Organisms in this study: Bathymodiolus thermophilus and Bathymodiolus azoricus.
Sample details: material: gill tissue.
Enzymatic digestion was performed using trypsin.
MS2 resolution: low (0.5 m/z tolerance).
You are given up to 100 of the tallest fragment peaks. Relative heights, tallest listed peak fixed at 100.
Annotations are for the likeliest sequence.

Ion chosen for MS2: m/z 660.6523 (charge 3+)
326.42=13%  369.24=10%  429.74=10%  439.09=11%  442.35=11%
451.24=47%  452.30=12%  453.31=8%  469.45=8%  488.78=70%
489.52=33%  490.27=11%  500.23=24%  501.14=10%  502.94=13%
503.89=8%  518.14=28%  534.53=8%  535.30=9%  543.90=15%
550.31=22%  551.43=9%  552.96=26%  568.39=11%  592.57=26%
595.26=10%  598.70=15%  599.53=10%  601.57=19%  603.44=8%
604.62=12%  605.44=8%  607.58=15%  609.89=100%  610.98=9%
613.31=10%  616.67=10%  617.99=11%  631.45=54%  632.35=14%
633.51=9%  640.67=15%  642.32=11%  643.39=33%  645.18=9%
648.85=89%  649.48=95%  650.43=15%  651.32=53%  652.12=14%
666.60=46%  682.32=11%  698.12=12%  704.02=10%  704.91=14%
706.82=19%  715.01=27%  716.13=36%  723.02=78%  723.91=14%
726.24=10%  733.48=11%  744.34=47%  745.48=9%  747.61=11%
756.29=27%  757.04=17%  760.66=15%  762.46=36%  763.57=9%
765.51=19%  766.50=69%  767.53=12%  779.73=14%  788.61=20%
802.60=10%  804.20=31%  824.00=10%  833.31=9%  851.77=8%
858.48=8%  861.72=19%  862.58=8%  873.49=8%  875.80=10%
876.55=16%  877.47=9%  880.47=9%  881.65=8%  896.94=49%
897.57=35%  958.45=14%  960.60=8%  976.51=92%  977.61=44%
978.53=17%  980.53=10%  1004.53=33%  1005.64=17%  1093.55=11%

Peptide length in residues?
It contains 17 residues.

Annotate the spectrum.
- y3 +EM[Oxidation]R, 451.24
- y4 +V, 550.31
- y5 +T, 651.32
- y6 +D, 766.50
- y8 +PL, 976.51
- y8^2+, 488.78
- y9^2+ +Q, 552.96
- y10^2+ +N, 609.89
- y11^2+ +I, 666.60
- y12^2+ +I, 723.02
- y13^2+ +M, 788.61
- b6, 649.48
- b7 +I, 762.46
- b8 +N, 876.55
- b9 +Q, 1004.53
- b9^2+, 502.94
- b13^2+, 716.13
- b14^2+ +V, 765.51
- b8-H2O, 858.48
- y3 isotope, 452.30
- b6 isotope, 650.43
- y5 isotope, 652.12
- b7 isotope, 763.57
- y6 isotope, 767.53
- b8 isotope, 877.47
- y8 isotope, 977.61
- b9 isotope, 1005.64

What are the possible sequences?
ETSSMIINQPLDTVEM[Oxidation]R
Probability: 0.99
Lower-ranked matches: none in contention

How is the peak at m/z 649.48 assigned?
m/z 649.48, ion b6, the first 6 residues (ETSSMI), charge 1+.

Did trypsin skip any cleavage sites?
Missed sites: 0.

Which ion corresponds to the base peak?
The peak at m/z 609.89 belongs to y10^2+, i.e. the last 10 residues (NQPLDTVEMR), charge 2+.

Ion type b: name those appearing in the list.
b6, b7, b8, b9, b13 and b14.